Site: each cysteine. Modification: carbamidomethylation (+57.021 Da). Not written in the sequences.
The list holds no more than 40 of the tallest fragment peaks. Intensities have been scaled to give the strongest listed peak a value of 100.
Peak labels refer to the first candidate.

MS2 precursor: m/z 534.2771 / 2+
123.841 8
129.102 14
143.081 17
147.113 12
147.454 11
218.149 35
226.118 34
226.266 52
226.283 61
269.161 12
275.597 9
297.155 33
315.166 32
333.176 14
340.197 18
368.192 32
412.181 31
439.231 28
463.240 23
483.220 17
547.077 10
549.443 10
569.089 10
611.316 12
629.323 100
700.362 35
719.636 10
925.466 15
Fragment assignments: 147.113 -> y1, 218.149 -> y2, 333.176 -> y3, 629.323 -> y7, 315.166 -> y7++, 700.362 -> y8, 925.466 -> y11, 463.240 -> y11++, 143.081 -> b2, 297.155 -> b4, 368.192 -> b5, 439.231 -> b6, 129.102 -> y1-H2O, 611.316 -> y7-H2O, 269.161 -> a4, 340.197 -> a5, 226.118 -> internal AAT(-h2o), 412.181 -> internal PGAAD, 483.220 -> internal PGAADA
Peptide candidates: {"AAAT(-h2o)AAPGAADAK": "85%"}
Chemical formula: C45H74N14O16
Monoisotopic mass: 1066.5407 Da
Error: -1.0 ppm
Protein: tRNA-binding domain-containing protein (CHLRE_03g145967v5, A0A2K3DVD7)
Location: 178-190
Protein's organism: Chlamydomonas reinhardtii
Order not fixed by the main ion series: A3-T4, P7-A10

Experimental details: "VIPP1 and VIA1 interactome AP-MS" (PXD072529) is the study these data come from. The study's record names Synechocystis sp. PCC 6803 and Chlamydomonas reinhardtii. The peptides result from digestion with trypsin. The technique used to fragment the peptides was HCD.